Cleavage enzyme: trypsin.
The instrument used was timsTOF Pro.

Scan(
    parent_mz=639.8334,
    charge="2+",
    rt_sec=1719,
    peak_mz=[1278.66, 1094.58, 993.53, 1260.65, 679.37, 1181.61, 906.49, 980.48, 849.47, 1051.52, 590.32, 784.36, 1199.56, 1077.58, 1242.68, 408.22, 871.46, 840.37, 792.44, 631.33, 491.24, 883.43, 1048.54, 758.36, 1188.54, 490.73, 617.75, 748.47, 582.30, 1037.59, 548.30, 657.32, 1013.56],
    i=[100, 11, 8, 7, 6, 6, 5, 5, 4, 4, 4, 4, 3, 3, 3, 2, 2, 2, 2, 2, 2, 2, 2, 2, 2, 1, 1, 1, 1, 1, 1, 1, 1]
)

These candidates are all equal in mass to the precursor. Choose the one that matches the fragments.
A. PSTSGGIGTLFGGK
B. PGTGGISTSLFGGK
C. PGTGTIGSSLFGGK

Answer: A
Matched b and y ions by option: 10 for A, 4 for B and 4 for C.

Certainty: 99%
Peak annotations:
408.22 y4
679.37 y7
792.44 y8
849.47 y9
906.49 y10
993.53 y11
1094.58 y12
1181.61 y13
657.32 b8
758.36 b9
871.46 b10
582.30 y13-H2O(2+)
631.33 precursor-NH3(2+)
1278.66 precursor